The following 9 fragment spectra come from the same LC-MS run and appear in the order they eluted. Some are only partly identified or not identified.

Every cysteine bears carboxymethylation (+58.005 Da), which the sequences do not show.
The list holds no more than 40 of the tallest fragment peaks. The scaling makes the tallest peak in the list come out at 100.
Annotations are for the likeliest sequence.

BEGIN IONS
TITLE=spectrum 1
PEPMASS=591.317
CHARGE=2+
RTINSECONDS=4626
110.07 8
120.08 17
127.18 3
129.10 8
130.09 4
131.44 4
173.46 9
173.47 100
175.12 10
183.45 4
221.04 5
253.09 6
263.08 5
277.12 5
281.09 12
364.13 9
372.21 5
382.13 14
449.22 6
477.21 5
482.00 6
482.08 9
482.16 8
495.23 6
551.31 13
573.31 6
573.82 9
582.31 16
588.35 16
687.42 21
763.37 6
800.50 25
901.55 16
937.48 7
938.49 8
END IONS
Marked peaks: y1 +R = 175.12, y5 = 588.35, y6 +V = 687.42, y7 +L = 800.50, y8 +T = 901.55, b2 +(+27.99)-DH = 281.09, b3 +T = 382.13, b4 +L = 495.23, b2-H2O = 263.08, b3-H2O = 364.13, b4-H2O = 477.21, a2 = 253.09, precursor-H2O 2+ = 582.31, imm(H) = 110.07
Top candidate: (+27.99)-DHTLVQTIAR 85%; none of these 15%

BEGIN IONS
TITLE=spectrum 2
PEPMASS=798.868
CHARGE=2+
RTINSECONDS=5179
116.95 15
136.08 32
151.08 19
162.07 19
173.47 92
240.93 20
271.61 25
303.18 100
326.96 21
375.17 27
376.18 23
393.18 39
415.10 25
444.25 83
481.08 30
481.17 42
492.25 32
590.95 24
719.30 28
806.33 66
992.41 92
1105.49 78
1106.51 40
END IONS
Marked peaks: y2 +QR = 303.18, y6 = 719.30, y7 +S = 806.33, y8 +W = 992.41, y9 +L = 1105.49, b3 +YTQ = 393.18, b4 +V = 492.25, b3-H2O = 375.17, imm(Y) = 136.08
Top candidate: YTQVLWSGS(+27.99)EDQR 80%; none of these 20%

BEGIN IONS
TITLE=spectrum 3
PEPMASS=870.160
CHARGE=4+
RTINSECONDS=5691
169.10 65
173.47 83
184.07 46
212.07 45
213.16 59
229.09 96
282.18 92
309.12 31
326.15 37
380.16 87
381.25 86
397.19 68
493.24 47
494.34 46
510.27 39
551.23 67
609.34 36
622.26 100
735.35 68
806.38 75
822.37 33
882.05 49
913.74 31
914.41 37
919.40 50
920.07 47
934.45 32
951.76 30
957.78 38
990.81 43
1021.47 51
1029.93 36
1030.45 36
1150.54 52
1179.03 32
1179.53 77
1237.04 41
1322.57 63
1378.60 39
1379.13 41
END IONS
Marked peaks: y4 = 551.23, y5 +A = 622.26, y6 +L = 735.35, y7 +A = 806.38, y8 +Q = 934.45, y9 +S = 1021.47, y13 = 1378.60, y15 2+ +HQ = 822.37, y18 2+ +HYD = 1029.93, y21 2+ +GQI = 1179.03, y25 3+ = 919.40, b2 +NN = 229.09, b3 +P = 326.15, b4 +A = 397.19, b5 +I = 510.27, b6 +V = 609.34, b2-NH3 = 212.07, b3-NH3 = 309.12, b4-NH3 = 380.16, b5-NH3 = 493.24, int. PA = 169.10, int. IV = 213.16, int. PAI = 282.18, int. PAIV = 381.25, int. PAIVI = 494.34, y21 2+ isotope = 1179.53
Top candidate: NNPAIVIIGNN(+0.98)GQIHYDHQNDGASQALASCQR 85%; NNPAIVIIGN(+0.98)NGQIHYDHQNDGASQALASCQR 15%
Positional isomers that this scan does not fully resolve.

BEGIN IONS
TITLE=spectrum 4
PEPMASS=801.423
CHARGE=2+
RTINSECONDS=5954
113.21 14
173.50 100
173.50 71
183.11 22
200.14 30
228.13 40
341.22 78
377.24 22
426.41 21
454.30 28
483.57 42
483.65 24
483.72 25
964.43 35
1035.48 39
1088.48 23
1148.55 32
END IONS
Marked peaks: y8 = 964.43, y9 +A = 1035.48, y10 +L = 1148.55, b2 +NL = 228.13, b3 +L = 341.22, b4 +L = 454.30, a2 = 200.14
Top candidate: NLLLLAN(+0.98)STEEQQK 60%; NLLLLANSTEEQQ(+0.98)K 15%; NLLLLANSTEEQ(+0.98)QK 10%; none of these 15%
Positional isomers that this scan does not fully resolve.

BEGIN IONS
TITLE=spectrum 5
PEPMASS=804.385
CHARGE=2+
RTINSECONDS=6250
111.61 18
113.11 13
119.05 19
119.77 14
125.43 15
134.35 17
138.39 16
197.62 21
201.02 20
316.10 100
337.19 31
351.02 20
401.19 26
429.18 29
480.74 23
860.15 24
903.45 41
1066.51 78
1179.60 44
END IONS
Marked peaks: y8 = 903.45, y9 +Y = 1066.51, y10 +I = 1179.60, b3 +GPC = 316.10, b4 +I = 429.18, a4 = 401.19
Top candidate: GPCIIYNEDN(+0.98)GIIK 75%; GPCIIYN(+0.98)EDNGIIK 15%
Positional isomers that this scan does not fully resolve.

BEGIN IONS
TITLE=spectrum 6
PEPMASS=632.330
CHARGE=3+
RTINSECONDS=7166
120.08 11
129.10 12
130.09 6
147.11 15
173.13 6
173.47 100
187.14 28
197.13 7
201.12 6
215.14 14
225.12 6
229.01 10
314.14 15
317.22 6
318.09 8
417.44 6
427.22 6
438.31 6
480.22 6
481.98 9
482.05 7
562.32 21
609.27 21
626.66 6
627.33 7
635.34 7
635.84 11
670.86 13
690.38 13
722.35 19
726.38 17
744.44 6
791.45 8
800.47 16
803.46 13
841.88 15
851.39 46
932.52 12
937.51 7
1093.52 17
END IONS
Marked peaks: y1 +K = 147.11, y3 +GL = 317.22, y9 = 800.47, y10 +H = 937.51, y13 2+ +FQG = 635.34, y14 2+ +A = 670.86, b3 +(+27.99)-IGD = 314.14, b4 +L = 427.22, y1-H2O = 129.10, y1-NH3 = 130.09, y15-NH3 2+ = 726.38, precursor-NH3 3+ = 626.66, imm(F) = 120.08
Top candidate: (+27.99)-IGDLQAFQGHGAGNLAGLK 35%; none of these 65%

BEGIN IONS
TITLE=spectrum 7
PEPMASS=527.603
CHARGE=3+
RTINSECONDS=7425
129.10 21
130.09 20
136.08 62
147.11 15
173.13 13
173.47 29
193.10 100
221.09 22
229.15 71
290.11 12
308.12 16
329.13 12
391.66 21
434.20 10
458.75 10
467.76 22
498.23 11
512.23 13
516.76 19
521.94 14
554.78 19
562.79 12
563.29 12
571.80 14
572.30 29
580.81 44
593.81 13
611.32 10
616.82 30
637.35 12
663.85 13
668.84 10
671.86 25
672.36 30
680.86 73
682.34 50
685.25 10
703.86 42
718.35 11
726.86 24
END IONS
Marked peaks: y1 +K = 147.11, y10 2+ = 580.81, y11 2+ +L = 637.35, y12 2+ +S = 680.86, b2 +GY = 221.09, b3 +S = 308.12, b6 +LPE(+37.95) = 685.25, y1-H2O = 129.10, y1-NH3 = 130.09, y10-H2O 2+ = 571.80, y10-NH3 2+ = 572.30, y12-H2O 2+ = 671.86, y12-NH3 2+ = 672.36, b3-H2O = 290.11, a2 = 193.10, precursor-NH3 3+ = 521.94, imm(Y) = 136.08
Top candidate: GYSLPEPIQLLNAK with a calcium ion in place of two protons (+37.947 Da); the site is not settled 40%; none of these 60%

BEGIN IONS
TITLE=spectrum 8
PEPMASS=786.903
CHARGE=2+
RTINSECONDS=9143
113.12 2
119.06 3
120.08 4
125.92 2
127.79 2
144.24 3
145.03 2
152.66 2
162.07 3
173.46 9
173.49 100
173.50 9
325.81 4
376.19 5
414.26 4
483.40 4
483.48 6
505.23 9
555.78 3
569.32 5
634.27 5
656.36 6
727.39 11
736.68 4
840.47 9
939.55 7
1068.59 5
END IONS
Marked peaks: y5 = 569.32, y6 +S = 656.36, y7 +A = 727.39, y8 +L = 840.47, y9 +V = 939.55, y10 +E = 1068.59, b3 +(+27.99)-SFL = 376.19, b4 +E = 505.23, b5 +E = 634.27, imm(F) = 120.08
Top candidate: (+27.99)-SFLEEVLASGLHSR 80%; S(+27.99)FLEEVLASGLHSR 5%
Positional isomers that this scan does not fully resolve.

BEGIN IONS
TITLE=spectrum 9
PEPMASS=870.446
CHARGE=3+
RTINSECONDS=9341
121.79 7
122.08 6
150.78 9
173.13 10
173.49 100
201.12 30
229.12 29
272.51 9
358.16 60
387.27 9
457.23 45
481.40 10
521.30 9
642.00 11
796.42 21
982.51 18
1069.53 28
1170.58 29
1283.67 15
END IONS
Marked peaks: b2 +DI = 229.12, b3 +E = 358.16, b4 +V = 457.23, a2 = 201.12
Top candidate: DIEVLEGKPIYVDCYGNLAPLTK isolated at M+1 60%; none of these 40%

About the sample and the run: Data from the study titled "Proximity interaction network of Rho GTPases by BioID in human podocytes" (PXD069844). Sample origin: Homo sapiens. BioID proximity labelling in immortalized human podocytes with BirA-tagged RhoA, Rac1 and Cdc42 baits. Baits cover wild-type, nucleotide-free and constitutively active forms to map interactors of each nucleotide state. Doxycycline-induced BirA-Rho GTPase, 50 uM biotin 16 h, RIPA lysis, streptavidin pulldown, gel stacking band, trypsin digestion, nanoLC 3 h gradient, Orbitrap Fusion HCD, Mascot search. Conditions of this sample: material: immortalized podocytes, streptavidin pulldown. Cleaved with trypsin. Instrument | Orbitrap Fusion.